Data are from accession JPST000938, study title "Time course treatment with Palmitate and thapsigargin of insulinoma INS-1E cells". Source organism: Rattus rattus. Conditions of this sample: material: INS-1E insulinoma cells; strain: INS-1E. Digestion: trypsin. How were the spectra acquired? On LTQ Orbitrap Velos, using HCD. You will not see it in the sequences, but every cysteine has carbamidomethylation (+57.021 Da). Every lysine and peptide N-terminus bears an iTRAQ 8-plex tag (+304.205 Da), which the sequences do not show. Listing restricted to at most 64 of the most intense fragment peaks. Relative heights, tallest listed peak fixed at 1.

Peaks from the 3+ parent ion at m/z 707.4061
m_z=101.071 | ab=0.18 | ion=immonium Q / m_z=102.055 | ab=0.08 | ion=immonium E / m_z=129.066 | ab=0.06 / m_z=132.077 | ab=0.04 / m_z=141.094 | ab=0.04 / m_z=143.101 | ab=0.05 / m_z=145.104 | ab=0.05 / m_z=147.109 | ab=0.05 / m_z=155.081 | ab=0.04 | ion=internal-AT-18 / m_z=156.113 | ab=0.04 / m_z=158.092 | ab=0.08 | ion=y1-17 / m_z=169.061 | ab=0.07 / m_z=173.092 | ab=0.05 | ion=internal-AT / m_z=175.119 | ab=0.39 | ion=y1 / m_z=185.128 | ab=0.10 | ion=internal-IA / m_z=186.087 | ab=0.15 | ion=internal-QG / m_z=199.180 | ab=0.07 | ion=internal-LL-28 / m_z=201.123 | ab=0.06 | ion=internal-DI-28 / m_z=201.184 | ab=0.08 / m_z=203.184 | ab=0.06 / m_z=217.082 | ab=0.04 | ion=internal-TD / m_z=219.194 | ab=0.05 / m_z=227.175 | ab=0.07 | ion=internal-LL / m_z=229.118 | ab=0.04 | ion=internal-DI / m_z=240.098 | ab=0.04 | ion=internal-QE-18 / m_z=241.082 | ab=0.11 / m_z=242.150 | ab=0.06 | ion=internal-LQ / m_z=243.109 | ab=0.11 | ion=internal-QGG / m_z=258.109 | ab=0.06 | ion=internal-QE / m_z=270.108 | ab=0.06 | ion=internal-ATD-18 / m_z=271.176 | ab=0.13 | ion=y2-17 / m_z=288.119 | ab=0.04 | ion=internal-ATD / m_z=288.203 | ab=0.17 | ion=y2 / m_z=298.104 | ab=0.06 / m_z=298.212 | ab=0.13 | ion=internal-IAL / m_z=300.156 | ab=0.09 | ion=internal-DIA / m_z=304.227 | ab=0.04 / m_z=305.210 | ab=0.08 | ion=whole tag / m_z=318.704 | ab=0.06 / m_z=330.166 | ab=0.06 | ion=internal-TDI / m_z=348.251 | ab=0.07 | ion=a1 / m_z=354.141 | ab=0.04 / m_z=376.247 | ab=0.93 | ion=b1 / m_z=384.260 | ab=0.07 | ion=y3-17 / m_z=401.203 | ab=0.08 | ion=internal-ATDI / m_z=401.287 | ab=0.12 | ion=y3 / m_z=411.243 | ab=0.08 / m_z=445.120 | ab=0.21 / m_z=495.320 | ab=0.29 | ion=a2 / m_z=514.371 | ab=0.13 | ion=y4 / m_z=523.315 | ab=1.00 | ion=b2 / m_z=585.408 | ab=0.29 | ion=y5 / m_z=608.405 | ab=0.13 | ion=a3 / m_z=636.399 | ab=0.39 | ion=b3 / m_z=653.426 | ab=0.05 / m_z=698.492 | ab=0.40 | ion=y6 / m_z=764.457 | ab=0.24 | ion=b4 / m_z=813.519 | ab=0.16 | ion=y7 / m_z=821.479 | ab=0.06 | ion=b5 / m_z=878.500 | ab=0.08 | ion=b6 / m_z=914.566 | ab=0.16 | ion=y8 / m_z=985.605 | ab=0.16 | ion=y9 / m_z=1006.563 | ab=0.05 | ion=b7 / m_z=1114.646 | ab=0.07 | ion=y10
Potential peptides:
- AFLQGGQEATDIALLLR (prob. 0.99)
Mods: only the fixed ones
Formula: C88[13C]7H158N25[15N]O28
Explained intensity: 86%
Bond coverage: 16 of 16
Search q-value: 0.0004